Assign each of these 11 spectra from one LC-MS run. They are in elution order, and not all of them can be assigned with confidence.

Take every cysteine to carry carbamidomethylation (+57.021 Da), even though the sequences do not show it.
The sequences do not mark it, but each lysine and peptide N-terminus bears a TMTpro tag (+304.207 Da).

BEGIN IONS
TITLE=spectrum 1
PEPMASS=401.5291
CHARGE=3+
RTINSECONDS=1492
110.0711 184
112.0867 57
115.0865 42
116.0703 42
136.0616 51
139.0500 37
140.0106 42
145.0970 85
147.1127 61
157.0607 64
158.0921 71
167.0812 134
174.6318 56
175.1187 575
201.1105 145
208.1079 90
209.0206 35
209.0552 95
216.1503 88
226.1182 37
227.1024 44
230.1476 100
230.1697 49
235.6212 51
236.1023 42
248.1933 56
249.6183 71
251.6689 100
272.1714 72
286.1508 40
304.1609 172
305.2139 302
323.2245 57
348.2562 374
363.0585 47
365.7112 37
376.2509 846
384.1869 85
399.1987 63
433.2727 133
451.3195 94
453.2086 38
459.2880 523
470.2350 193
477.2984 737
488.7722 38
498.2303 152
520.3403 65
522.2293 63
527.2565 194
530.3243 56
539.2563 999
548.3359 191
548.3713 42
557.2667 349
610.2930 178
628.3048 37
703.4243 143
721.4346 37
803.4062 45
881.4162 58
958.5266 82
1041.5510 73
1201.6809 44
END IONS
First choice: ATASS[Phospho]PER
Estimated confidence: almost certain
Molecular formula: C40[13C]7H81N12[15N]2O20P
Calculated mass: 1201.5665 Da
Order not shown by the fragments: S4-S5
Ions assigned:
b1 376.2509
b2 477.2984
y1 175.1187
b2-H2O 459.2880
a1 348.2562
y5-H3PO4 557.2667
cleaved tag 305.2139
y4-H3PO4 470.2350
b3 548.3359
y2 304.1609
y3^2 201.1105
y3-NH3 384.1869
y1-NH3 158.0921
a3 520.3403
immonium R-NH3 112.0867
b3-H2O 530.3243
y4-H3PO4^2 235.6212
int(PE) 227.1024
y2-H2O 286.1508
y6-H3PO4 628.3048

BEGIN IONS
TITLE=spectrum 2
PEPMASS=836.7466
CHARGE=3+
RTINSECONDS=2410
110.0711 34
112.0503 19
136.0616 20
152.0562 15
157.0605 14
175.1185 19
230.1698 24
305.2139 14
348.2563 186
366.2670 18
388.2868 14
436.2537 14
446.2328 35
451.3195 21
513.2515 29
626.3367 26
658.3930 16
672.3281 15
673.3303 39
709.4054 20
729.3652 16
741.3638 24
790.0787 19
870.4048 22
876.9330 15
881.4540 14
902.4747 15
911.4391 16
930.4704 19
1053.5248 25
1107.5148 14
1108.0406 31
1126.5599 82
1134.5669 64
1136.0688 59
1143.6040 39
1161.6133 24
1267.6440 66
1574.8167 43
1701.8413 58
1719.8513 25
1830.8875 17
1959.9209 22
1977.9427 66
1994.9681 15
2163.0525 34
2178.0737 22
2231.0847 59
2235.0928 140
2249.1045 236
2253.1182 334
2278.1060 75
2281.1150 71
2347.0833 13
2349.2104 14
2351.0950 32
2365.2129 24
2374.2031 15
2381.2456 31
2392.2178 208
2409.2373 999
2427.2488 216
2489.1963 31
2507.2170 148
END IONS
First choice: QRS[Phospho]IQEDTERGDEEK
Estimated confidence: highly likely
Molecular formula: C87[13C]14H169N26[15N]4O41P
Calculated mass: 2507.2150 Da
Order not shown by the fragments: Q1-S3, I4-E6, T8-R10, G11-D12
Ions assigned:
b6 1126.5599
y8 1267.6440
b12-H3PO4 1701.8413
b7-H3PO4 1143.6040
b14-H3PO4 1959.9209
y1 451.3195
y3 709.4054
b13-H3PO4 1830.8875
y13-H3PO4^2 911.4391
b3-H3PO4 658.3930
y12^2 876.9330
cleaved tag 305.2139
y5 881.4540

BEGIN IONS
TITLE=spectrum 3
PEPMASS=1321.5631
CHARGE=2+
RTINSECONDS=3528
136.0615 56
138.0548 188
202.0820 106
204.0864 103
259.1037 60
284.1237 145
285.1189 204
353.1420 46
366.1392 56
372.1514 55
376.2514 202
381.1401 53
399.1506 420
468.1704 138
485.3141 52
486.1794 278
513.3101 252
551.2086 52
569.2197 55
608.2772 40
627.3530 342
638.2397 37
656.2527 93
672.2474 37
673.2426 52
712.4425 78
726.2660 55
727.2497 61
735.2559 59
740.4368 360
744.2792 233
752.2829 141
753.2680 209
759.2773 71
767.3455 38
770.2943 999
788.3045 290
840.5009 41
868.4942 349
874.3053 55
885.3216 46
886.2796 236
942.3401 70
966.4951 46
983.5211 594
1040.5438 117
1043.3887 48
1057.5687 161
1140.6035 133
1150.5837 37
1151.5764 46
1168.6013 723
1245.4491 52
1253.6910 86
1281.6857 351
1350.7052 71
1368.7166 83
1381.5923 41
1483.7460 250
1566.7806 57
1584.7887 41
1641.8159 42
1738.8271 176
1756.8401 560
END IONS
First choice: AHNLQDGQISDTGDPGEDSTS[Phospho]N
Estimated confidence: about even
Lower-ranked matches: AHNLQDGQISDTGDPGEDS[Phospho]TSN, less likely; AHNLQDGQISDTGDPGEDST[Phospho]SN, less likely
The site of the modification is ambiguous.
Ions assigned, taking the likeliest candidate:
b8 1168.6013
b6 983.5211
b14 1756.8401
int(DPGE) 399.1506
b4 740.4368
b9 1281.6857
b5 868.4942
b3 627.3530
y8-H3PO4 788.3045
int(PGEDS) 486.1794
b2 513.3101
b11 1483.7460
y8 886.2796
b1 376.2514
b14-H2O 1738.8271
int(PGE) 284.1237
a8 1140.6035
b7 1040.5438
y2-H3PO4 202.0820
a9 1253.6910
b10 1368.7166
a4 712.4425
b10-H2O 1350.7052
b12-H2O 1566.7806
a2 485.3141
b8-NH3 1151.5764
b6-NH3 966.4951
b13 1641.8159
b12 1584.7887
a5 840.5009
b8-H2O 1150.5837

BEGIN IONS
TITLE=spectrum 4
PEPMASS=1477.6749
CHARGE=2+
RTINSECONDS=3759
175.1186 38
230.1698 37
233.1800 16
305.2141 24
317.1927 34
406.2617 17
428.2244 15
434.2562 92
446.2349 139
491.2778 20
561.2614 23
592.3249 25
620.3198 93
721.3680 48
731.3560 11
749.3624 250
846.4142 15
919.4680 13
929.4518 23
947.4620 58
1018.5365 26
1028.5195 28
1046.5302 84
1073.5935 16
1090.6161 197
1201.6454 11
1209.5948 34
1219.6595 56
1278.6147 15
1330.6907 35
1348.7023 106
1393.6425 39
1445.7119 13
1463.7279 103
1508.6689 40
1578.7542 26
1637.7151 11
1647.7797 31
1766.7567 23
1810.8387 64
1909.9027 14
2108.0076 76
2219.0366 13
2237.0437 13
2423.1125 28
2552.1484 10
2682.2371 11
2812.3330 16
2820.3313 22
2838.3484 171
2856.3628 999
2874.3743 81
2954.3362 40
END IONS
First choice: EGEEPTVYS[Phospho]DDEEPKDEAAR
Estimated confidence: almost certain
Molecular formula: C109[13C]14H191N26[15N]4O51P
Calculated mass: 2953.3363 Da
Order not shown by the fragments: P14-K15
Ions assigned:
b4 749.3624
y7 1090.6161
y4 446.2349
y9 1348.7023
y10 1463.7279
b3 620.3198
b1 434.2562
b7 1046.5302
y16-H3PO4 2108.0076
y13-H3PO4 1810.8387
b6 947.4620
y8 1219.6595
a4 721.3680
b11-H3PO4 1508.6689
parent 2954.3362
b10-H3PO4 1393.6425
y1 175.1186
y9-H2O 1330.6907
b8 1209.5948
y3 317.1927
y12-H3PO4 1647.7797
b7-H2O 1028.5195
y19-H3PO4 2423.1125
a7 1018.5365
y11 1578.7542
a3 592.3249
cleaved tag 305.2141
b13-H3PO4 1766.7567
y5 561.2614
b6-H2O 929.4518
b2 491.2778
a1 406.2617
y7-NH3 1073.5935
b9-H3PO4 1278.6147
b5 846.4142
y4-H2O 428.2244
y14-H3PO4 1909.9027
y17-H3PO4 2237.0437
y10-H2O 1445.7119
a6 919.4680
b19-H3PO4 2682.2371
b4-H2O 731.3560
y8-H2O 1201.6454
b12-H3PO4 1637.7151

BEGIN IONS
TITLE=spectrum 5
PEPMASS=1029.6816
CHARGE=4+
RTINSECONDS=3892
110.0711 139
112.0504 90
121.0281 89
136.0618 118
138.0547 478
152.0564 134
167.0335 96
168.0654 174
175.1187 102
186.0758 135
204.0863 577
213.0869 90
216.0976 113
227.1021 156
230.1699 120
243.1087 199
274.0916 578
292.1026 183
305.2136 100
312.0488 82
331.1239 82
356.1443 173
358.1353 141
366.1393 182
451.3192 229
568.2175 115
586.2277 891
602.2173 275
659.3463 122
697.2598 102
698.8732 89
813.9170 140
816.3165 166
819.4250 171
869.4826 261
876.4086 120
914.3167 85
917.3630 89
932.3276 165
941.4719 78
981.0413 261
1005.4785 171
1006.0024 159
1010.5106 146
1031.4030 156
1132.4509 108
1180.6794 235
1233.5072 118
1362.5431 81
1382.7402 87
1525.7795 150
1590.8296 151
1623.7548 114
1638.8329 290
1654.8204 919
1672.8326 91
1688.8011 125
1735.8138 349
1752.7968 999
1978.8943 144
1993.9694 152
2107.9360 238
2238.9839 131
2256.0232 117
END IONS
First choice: AQKENS[Phospho]MEEPEEM[Oxidation]DSQDAETTNTTEPMDHS
Estimated confidence: more likely than not
Lower-ranked matches: AQKENSMEEPEEM[Oxidation]DS[Phospho]QDAETTNTTEPMDHS, less likely
The site of the modification is ambiguous.
Ions assigned, taking the likeliest candidate:
y5 586.2277
b9 1735.8138
y2 243.1087
int(EEP) 356.1443
b9-H3PO4^2 819.4250
y7 816.3165
y9 1031.4030
y3 358.1353
immonium H 110.0711
y11 1233.5072
y5-H2O 568.2175
y10 1132.4509
y6-H2O 697.2598
cleaved tag 305.2136
y8 917.3630
int(DSQ) 331.1239
y12 1362.5431

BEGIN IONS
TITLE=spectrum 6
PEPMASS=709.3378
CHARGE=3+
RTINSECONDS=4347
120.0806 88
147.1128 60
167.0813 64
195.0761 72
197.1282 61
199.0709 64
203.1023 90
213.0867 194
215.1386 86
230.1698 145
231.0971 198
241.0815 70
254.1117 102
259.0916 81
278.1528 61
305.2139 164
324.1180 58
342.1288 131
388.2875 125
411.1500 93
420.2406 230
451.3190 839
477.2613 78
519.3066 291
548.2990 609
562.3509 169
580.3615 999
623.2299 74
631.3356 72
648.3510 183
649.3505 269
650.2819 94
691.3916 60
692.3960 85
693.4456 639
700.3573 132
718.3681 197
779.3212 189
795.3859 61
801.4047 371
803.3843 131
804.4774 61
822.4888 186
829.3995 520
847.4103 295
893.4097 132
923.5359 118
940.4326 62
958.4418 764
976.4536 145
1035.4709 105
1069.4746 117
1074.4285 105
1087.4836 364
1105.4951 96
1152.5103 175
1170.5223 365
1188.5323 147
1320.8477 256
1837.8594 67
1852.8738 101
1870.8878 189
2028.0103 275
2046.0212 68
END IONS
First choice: DGATS[Phospho]EEETELEK
Estimated confidence: almost certain
Molecular formula: C73[13C]14H143N16[15N]4O38P
Calculated mass: 2124.9961 Da
Order not shown by the fragments: S5-E7
Ions assigned:
y2 580.3615
y1 451.3190
y3 693.4456
b3 548.2990
b6-H3PO4 847.4103
b4 649.3505
b1 420.2406
int(ET) 231.0971
b5-H3PO4 718.3681
int(ET-H2O) 213.0867
y4 822.4888
y2-H2O 562.3509
cleaved tag 305.2139
b7-H3PO4 976.4536
y5 923.5359
b7 1074.4285
b8-H3PO4 1105.4951
int(ET-CO) 203.1023
int(EE) 259.0916
b2 477.2613
b4-H2O 631.3356
int(EE-H2O) 241.0815
y4-H2O 804.4774

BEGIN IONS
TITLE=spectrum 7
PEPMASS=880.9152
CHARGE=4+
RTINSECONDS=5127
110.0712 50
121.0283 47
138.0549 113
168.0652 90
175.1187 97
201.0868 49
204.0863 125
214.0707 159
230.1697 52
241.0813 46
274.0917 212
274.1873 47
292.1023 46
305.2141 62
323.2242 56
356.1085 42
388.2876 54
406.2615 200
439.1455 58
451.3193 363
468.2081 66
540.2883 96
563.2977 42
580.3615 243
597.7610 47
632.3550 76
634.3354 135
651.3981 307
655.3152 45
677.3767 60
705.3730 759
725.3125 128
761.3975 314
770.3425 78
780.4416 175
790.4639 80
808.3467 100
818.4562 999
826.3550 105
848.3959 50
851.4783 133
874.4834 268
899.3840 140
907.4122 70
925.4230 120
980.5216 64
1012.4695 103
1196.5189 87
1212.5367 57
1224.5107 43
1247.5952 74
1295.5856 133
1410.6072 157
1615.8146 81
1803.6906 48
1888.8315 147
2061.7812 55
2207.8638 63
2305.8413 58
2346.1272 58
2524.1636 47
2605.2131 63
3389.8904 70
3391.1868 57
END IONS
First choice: EEAAIPPGTDAGETVGTEGS[Phospho]TGEEAEAEK
Estimated confidence: less likely
Lower-ranked matches: EEAAIPPGT[Phospho]DAGETVGTEGSTGEEAEAEK, less likely; EEAAIPPGTDAGET[Phospho]VGTEGSTGEEAEAEK, less likely; EEAAIPPGTDAGETVGT[Phospho]EGSTGEEAEAEK, less likely
The site of the modification is ambiguous.
Ions assigned, taking the likeliest candidate:
b5 818.4562
b4 705.3730
y1 451.3193
y3 651.3981
y2 580.3615
a1 406.2615
y4 780.4416
b3 634.3354
y5 851.4783
a5 790.4639
int(PPGTD) 468.2081
y6 980.5216
y24-H3PO4 2605.2131
cleaved tag 305.2141
a4 677.3767
int(EA) 201.0868
b2 563.2977

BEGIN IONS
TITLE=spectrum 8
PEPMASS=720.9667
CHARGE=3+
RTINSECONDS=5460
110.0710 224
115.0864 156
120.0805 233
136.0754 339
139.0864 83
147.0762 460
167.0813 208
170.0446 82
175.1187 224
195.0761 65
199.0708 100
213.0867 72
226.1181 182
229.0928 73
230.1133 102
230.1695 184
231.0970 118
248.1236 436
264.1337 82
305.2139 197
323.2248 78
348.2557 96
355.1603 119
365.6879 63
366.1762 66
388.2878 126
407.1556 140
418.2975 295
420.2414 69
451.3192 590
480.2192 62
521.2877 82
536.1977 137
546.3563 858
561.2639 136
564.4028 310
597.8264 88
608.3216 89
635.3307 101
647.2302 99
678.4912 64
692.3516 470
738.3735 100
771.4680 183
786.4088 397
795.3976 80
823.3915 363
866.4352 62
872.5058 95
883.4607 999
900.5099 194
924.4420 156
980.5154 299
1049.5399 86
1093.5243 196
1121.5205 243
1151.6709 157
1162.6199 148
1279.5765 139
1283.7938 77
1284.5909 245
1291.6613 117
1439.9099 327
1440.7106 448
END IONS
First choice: SENGMTGS[Phospho]ASS[Phospho]LNNVTQ
Estimated confidence: more likely than not
Lower-ranked matches: SENGMTGS[Phospho]AS[Phospho]SLNNVTQ, less likely
The site of the modification is ambiguous.
Ions assigned, taking the likeliest candidate:
b4 692.3516
y1 147.0762
y2 248.1236
b5 823.3915
b9-H3PO4 1121.5205
cleaved tag 305.2139
b6 924.4420
y2-NH3 231.0970
y2-H2O 230.1133
b3 635.3307
b2 521.2877
a5 795.3976

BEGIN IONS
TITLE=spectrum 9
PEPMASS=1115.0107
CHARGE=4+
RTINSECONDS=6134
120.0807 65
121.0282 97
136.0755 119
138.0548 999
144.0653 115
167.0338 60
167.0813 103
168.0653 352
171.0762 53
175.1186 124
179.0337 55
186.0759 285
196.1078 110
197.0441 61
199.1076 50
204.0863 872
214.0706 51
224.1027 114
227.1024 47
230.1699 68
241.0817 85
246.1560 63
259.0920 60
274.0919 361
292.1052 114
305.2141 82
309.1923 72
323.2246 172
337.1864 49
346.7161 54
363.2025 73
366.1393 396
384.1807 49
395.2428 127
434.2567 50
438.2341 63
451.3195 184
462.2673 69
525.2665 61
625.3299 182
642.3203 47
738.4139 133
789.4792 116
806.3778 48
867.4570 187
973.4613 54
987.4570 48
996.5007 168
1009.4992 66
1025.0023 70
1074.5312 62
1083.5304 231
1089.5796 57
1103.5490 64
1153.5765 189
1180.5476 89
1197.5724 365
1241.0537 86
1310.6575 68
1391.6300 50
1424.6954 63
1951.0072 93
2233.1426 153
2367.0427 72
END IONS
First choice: TS[Phospho]PLTSPTNCSHGGLSPSMLDYDTENLNSEEIYSSLR
Estimated confidence: about even
Lower-ranked matches: TSPLTS[Phospho]PTNCSHGGLSPSMLDYDTENLNSEEIYSSLR, less likely; TSPLT[Phospho]SPTNCSHGGLSPSMLDYDTENLNSEEIYSSLR, less likely; T[Phospho]SPLTSPTNCSHGGLSPSMLDYDTENLNSEEIYSSLR, less likely
The site of the modification is ambiguous.
Ions assigned, taking the likeliest candidate:
y10 1197.5724
y9 1083.5304
y7 867.4570
y5 625.3299
y8 996.5007
y6 738.4139
y1 175.1186
immonium Y 136.0755
y10-NH3 1180.5476
cleaved tag 305.2141
y4 462.2673
y11 1310.6575
y12 1424.6954
a3 642.3203

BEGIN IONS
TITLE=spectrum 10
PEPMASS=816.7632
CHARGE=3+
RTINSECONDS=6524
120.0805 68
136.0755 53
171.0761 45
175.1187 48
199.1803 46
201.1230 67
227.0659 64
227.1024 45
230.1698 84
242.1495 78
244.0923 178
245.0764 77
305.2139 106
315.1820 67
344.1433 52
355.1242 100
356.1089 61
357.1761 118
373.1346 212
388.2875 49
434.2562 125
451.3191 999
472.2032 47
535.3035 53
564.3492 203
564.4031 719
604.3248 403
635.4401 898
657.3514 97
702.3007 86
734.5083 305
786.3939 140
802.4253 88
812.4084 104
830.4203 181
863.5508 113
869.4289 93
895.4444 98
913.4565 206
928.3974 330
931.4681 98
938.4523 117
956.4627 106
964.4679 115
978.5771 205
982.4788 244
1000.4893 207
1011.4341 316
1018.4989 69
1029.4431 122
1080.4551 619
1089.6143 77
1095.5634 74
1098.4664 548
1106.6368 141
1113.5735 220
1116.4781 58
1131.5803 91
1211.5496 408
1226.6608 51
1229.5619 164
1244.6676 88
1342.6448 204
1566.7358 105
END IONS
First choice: ETS[Phospho]PETSLIQDEVALK
Estimated confidence: almost certain
Molecular formula: C91[13C]14H177N20[15N]4O39P
Calculated mass: 2447.2693 Da
Order not shown by the fragments: P4-E5
Ions assigned:
y1 451.3191
y3 635.4401
y2 564.4031
b7-H2O 1098.4664
b8-H2O 1211.5496
b3-H3PO4 604.3248
b5 928.3974
b6-H2O 1011.4341
y4 734.5083
int(QDE) 373.1346
y6 978.5771
b9 1342.6448
b5-H3PO4 830.4203
int(QD) 244.0923
b8 1229.5619
y7 1106.6368
b1 434.2562
b6 1029.4431
int(IQD) 357.1761
y5 863.5508
cleaved tag 305.2139
int(QDE-H2O) 355.1242
b6-H3PO4 931.4681
b8-H3PO4 1131.5803
b9-H3PO4 1244.6676
b3 702.3007
int(IQ) 242.1495
y7-NH3 1089.6143
int(DE) 245.0764
b7-H3PO4 1018.4989
int(SL) 201.1230
int(DE-H2O) 227.0659
b7 1116.4781
b2 535.3035
int(DEV) 344.1433
int(QDEV) 472.2032
int(PE) 227.1024

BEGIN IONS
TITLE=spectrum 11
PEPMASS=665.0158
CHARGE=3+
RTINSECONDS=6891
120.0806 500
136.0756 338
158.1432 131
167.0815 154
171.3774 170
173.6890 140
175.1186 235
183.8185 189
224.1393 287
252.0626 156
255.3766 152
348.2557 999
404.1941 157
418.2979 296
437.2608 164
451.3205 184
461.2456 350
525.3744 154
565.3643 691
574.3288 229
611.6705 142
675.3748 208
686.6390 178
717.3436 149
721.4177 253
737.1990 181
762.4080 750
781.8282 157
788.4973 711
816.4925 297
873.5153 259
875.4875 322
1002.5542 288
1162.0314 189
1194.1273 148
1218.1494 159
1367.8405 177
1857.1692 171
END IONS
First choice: LFSS[Phospho]LGELSTISAQR
Estimated confidence: more likely than not
Lower-ranked matches: LFS[Phospho]SLGELSTISAQR, less likely
The site of the modification is ambiguous.
Ions assigned, taking the likeliest candidate:
y7 762.4080
b2 565.3643
immonium F 120.0806
y4 461.2456
y8 875.4875
b1 418.2979
b4-H3PO4 721.4177
y1 175.1186
y5 574.3288
y6 675.3748

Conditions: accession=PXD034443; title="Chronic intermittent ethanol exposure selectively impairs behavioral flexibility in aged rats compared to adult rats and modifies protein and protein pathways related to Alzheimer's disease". The sample comes from Rattus norvegicus. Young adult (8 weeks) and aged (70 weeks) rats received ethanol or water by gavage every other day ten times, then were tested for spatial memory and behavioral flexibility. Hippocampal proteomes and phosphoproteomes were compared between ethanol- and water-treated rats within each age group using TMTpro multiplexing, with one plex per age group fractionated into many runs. Sample conditions: material: hippocampus; time: aged (70 weeks old at start); extract: phosphopeptide enrichment; tmt mix: ethanol gavage and water gavage rats; fraction: 11. Enzyme used for proteolysis: trypsin. Instrument | Q Exactive HF.